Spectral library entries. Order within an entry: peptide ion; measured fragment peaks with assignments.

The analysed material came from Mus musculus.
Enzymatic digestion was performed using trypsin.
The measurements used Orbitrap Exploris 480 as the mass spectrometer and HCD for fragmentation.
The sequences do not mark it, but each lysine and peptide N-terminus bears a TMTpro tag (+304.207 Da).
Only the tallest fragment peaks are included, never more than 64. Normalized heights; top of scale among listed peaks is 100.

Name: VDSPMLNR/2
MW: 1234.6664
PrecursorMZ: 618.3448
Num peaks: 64
158.093 5 y1-NH3
175.120 23 y1
201.107 2 PM-CO internal
229.102 5 PM internal
230.172 6
238.084 2
255.110 2
272.137 10 y2-NH3
289.164 4 y2
305.216 4 tag ion
316.135 3 SPM internal
342.187 2 PML internal
343.198 3
352.203 3
368.195 3
376.291 6 a1
385.222 5 y3-NH3
402.249 3 y3
404.285 8 b1
431.163 2 DSPM internal
456.231 3 PMLN internal
519.313 15 b2
570.310 2
578.351 2 a3
588.337 4 b3-H2O
596.289 3
606.346 21 b3
613.317 8 y5-NH3
630.343 12 y5
632.339 5
687.365 6
699.367 5 y6-H2O
700.347 9 y6-NH3
703.399 2 b4
717.375 100 y6
747.366 2
806.444 5 a5
815.376 3 y7-NH3
832.403 10 y7
834.440 20 b5
846.971 4
931.472 3
947.526 4 b6
988.494 2
989.497 2
1003.506 2
1004.510 2
1006.521 4
1021.527 2
1056.528 2
1057.523 7
1060.530 3
1061.530 6
1062.535 9
1063.537 13
1073.548 6
1074.545 22
1075.545 27
1078.554 27
1079.558 43
1080.562 60
1106.553 2
1107.555 3
1109.560 3
How sure: very high

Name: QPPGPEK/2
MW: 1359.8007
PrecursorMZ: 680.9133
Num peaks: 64
155.082 3 PG internal
175.120 2
179.171 1
226.120 2
230.172 7
232.178 2
233.181 4
248.196 4
251.205 2
252.136 1 PPG internal
276.168 2
304.232 3
305.216 13 tag ion
322.242 5
339.214 5
367.724 2 y4++
381.178 2 PGPE internal
388.290 3
405.280 26 a1
416.252 15 y5++
433.276 76 b1
451.323 14 y1
464.778 37 y6++
478.233 6 PPGPE internal
496.243 7
530.330 4 b2
580.367 3 y2
624.339 2
670.358 1
671.359 2
672.398 2 precursor-NH3++
677.420 16 y3
684.403 2 b4
696.372 2
699.384 3
734.442 30 y4
743.409 9
766.415 5
767.412 13
771.422 6
772.425 7
773.429 9
813.484 1 y5-H2O
831.495 40 y5
841.480 2
910.542 3 y6-H2O
928.549 100 y6
937.490 4
1039.586 1
1084.564 3
1182.657 2
1183.656 2
1186.656 1
1188.667 2
1198.688 2
1199.599 2
1199.685 5
1200.596 2
1200.682 9
1201.595 6
1203.691 3
1204.695 3
1205.704 4
1206.699 5
How sure: very high

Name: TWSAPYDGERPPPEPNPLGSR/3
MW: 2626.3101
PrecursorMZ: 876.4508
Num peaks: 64
136.076 11 Imm-Y
158.093 6 y1-NH3
175.120 21 y1
212.104 7 PN internal
230.172 17
305.216 11 tag ion
343.175 15 GER internal
376.152 7 PYD internal
406.264 17 b1
451.323 12
512.286 6 y5-NH3
529.313 14 y5
532.283 10 y10++
548.376 12
580.810 9 y11++
592.345 8 b2
609.789 9
614.388 5
626.330 6 y6-NH3
658.860 8 y12++
659.362 8 y12++ 13C
679.378 15 b3
701.294 5
718.318 5 PYDGER internal
720.370 7
720.872 8
732.405 6 b4-H2O
734.368 14 b10++
734.869 15 b10++ 13C
740.409 58 y7
750.415 29 b4
751.893 79 y14++
752.395 100 y14++ 13C
763.378 7
930.973 5
939.465 5 y17++
939.967 13
944.468 10 b14++
944.970 15 b14++ 13C
966.507 12 y9
970.442 5
974.473 6
975.484 9
1018.501 5 y19++
1019.002 13 y19++ 13C
1050.019 6 b16++
1050.519 12 b16++ 13C
1063.559 14 y10
1112.044 18
1125.560 17 b7
1126.564 17 b7 13C
1143.591 8 y11-NH3
1160.612 68 y11
1200.088 10
1225.099 5
1233.600 12
1234.603 43
1250.608 8
1311.614 7 b9
1312.608 7 b9 13C
1486.750 5
1502.782 9 y14
1503.785 10 y14 13C
1861.901 9
How sure: very high

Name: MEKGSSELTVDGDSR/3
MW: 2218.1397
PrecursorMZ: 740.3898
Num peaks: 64
149.046 4
158.093 4 y1-NH3
167.057 6
175.120 18 y1
179.171 4
230.172 16
232.179 6
233.182 8
245.126 4 y2-NH3
248.196 6
262.153 100 y2
281.053 9
299.064 16
305.216 10 tag ion
355.072 4
359.031 8
388.291 6
433.275 4
434.202 57 y4
436.258 10 b1
451.323 5
499.307 6 b3++
532.203 5 y5-NH3
549.229 5 y5
566.303 6
566.815 9
584.827 5
643.802 6
643.838 4
679.373 10 b7++
679.874 16 b7++ 13C
708.917 22
719.409 5
735.916 5 b8++
777.431 4 b9-H2O++
828.946 4
862.433 6 y8
892.459 7 y14++
893.486 5 b11++
893.990 6 b11++ 13C
958.483 5
979.513 5 b13++
980.015 11 b13++ 13C
1022.006 5
1024.518 5
1029.524 10
1030.015 21
1030.518 33
1033.027 18
1047.020 6
1222.566 8 y12
1255.686 4
1261.702 4
1276.667 4
1318.734 4
1632.853 4
1888.881 4
1897.892 8
1903.919 6
1904.902 8
1906.923 5
1908.922 7
1910.926 11
1937.933 4
How sure: very high

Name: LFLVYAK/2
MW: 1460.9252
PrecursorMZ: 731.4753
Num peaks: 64
120.082 27 Imm-F
136.076 19 Imm-Y
173.093 9
173.130 35
175.120 45
201.125 22
230.172 40
232.178 11
233.182 15
261.162 9 FL internal
284.163 12
288.205 11
298.178 14
305.216 54 tag ion
388.290 11
390.306 39 a1
411.262 9
418.301 100 b1
451.323 64 y1
452.286 16
482.300 17
500.359 20
517.370 8
522.361 39 y2
537.375 11 a2
546.360 9
565.371 77 b2
629.402 15
645.365 36
650.460 12 a3
678.455 81 b3
685.425 62 y3
699.441 14
744.433 34
749.529 10 a4
777.525 67 b4
784.494 28 y4
834.495 11
843.503 17
897.578 15 y5
940.589 24 b5
946.527 14
958.531 26
963.538 28
1011.627 11 b6
1044.650 18 y6
1045.593 27
1062.608 15
1089.571 14
1160.609 9
1218.726 8
1219.726 8
1233.717 11
1261.656 10
1284.726 8
1290.743 9
1300.735 14
1301.736 35
1301.817 9
1302.745 53
1305.749 34
1306.753 45
1307.759 61
1308.766 65
How sure: very high